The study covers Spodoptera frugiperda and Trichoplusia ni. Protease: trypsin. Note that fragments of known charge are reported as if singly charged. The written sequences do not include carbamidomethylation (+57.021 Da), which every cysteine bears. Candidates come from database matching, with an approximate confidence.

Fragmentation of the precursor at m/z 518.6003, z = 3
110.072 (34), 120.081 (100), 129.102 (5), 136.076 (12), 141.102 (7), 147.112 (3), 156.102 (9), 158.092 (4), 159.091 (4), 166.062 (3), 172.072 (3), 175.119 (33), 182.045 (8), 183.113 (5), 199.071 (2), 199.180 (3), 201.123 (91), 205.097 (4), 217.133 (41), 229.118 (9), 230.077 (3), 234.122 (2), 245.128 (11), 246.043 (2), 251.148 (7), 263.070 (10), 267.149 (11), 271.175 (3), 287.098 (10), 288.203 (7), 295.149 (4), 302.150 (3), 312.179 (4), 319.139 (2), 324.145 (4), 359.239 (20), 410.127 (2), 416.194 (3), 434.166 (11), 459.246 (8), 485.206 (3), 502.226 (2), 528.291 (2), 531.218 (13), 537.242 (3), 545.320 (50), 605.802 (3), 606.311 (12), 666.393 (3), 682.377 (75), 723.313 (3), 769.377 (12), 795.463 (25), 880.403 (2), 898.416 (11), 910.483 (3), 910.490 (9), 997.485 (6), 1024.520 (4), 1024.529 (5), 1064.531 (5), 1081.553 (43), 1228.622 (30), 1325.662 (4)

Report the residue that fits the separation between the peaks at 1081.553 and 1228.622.
The difference is 147.069, which corresponds to phenylalanine (F), residue mass 147.068.

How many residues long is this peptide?
13 residues.

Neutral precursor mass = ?
Take the m/z, subtract 1.00728, multiply what remains by 3, and you get 1552.779 Da.

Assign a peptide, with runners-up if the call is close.
DIPFGNDIHWALR [0.99]

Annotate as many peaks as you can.
y1 = 175.119; y2 = 288.203; y3 = 359.239; y4 = 545.320; y5 = 682.377; y6 = 795.463; y7 = 910.490; y8 = 1024.529; y9 = 1081.553; y10 = 1228.622; y11 = 1325.662; b2 = 229.118; y1-NH3 = 158.092; y2-NH3 = 271.175; y4-NH3 = 528.291; y9-NH3 = 1064.531; a2 = 201.123; int(GN) = 172.072; int(FG) = 205.097; int(PF-CO) = 217.133; int(ND) = 230.077; int(PF) = 245.128; int(IH) = 251.148; int(GND) = 287.098; int(PFG) = 302.150; int(FGN) = 319.139; int(HW) = 324.145; int(PFGN) = 416.194; int(FGND) = 434.166; int(PFGND) = 531.218; imm(H) = 110.072; imm(F) = 120.081; imm(W) = 159.091

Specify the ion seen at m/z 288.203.
m/z 288.203 is y2: the last 2 residues (LR), charge 1+.